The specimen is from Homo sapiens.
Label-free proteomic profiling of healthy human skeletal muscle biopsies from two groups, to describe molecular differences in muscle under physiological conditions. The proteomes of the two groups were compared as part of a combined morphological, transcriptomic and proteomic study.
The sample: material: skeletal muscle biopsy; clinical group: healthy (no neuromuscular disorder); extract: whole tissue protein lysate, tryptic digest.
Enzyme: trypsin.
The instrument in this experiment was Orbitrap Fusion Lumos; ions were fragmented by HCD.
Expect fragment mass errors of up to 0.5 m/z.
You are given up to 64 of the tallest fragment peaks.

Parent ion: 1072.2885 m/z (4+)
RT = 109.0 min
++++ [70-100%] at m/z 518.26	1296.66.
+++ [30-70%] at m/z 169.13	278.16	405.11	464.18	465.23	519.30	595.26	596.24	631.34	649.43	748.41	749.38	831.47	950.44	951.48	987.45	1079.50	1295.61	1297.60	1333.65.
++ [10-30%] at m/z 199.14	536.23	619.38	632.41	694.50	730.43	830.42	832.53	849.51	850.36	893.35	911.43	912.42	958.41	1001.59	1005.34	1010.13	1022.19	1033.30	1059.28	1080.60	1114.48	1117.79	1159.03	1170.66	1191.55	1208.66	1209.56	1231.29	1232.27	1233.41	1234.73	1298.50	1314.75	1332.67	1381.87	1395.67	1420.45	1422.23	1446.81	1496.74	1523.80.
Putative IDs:
* EPPVLIVTPLEDQQVFVGDRVEMAVEVSEEGAQVMWMK isolated at M+1 50%
* EPPVLIVTPLEDQQVFVGDR[Deamidated]VEMAVEVSEEGAQVMWMK 35%
A deamidated peptide is hard to tell from a heavier isotope of the unmodified one.
From protein: Myosin-binding protein C, fast-type (MYBPC2, Q14324); Residues: 343-380; Organism: Homo sapiens
Peak identities (first sequence):
518.26,b_5-H2O
1296.66,b_23++
950.44,y_8
595.26,y_4
464.18,y_3
1079.50,y_9
649.43,b_6
1295.61,y_11
278.16,y_2
831.47,b_8-H2O
748.41,b_7
631.34,b_6-H2O
519.30,b_5-H2O isotope
893.35,y_7
1208.66,y_10
1332.67,b_24++
730.43,b_7-H2O
832.53,b_8-H2O isotope
1209.56,y_10 isotope
849.51,b_8
536.23,b_5
1231.29,b_22++
1170.66,b_11-H2O
1523.80,y_13
1080.60,y_9 isotope
199.14,a_2
1381.87,b_25++
1033.30,y_27+++
1191.55,y_10-NH3 or y_21++